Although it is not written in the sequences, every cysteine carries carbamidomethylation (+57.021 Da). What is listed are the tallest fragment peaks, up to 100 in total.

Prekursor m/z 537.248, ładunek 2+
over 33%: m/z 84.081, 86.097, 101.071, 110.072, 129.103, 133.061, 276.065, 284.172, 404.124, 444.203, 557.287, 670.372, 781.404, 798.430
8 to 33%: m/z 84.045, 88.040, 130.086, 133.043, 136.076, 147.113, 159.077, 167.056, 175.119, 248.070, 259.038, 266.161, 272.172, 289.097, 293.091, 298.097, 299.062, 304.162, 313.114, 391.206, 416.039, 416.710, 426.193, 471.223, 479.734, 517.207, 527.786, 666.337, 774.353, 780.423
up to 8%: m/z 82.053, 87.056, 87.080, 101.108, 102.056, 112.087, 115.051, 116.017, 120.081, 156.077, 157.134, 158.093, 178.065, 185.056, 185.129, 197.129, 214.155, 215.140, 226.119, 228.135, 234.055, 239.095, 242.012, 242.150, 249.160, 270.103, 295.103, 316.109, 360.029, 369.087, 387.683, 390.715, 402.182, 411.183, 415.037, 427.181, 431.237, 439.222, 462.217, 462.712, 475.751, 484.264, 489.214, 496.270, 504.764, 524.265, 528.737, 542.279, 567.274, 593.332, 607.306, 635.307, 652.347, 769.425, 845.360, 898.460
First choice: DCQLICHK 99%
Modified residues: only the fixed ones; Chemical formula: C43H72N14O14S2; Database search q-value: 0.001; Protein match: GM13116p (CG10737, Q95TV9); Location: 902-909; Protein's organism: Drosophila melanogaster; Neutral mass: 1072.481 Da; Order not shown by the fragments: none
Fragment matches: 84.045 immonium Q-NH3, 84.081 immonium K-NH3, 86.097 immonium L/I, 88.040 a1, 101.071 immonium Q, 101.108 immonium K, 110.072 immonium H, 129.103 y1-H2O, 130.086 y1-NH3, 133.043 immonium C(cam), 147.113 y1, 214.155 internal QL-CO, 242.150 internal QL, 248.070 a2, 266.161 y2-H2O, 270.103 internal CH-CO, 276.065 b2, 284.172 y2, 289.097 internal CQ, 298.097 internal CH, 391.206 y6-NH3²⁺, 402.182 internal CQL, 404.124 b3, 411.183 internal ICH, 426.193 y3-H2O, 444.203 y3, 471.223 y7-NH3²⁺, 479.734 y7²⁺, 489.214 a4, 517.207 b4, 524.265 internal LICH, 528.737 parent-NH3²⁺, 557.287 y4, 670.372 y5, 781.404 y6-NH3, 798.430 y6

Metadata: This one is from Drosophila melanogaster. Proteins were digested with trypsin. Instrument for these spectra: Q Exactive.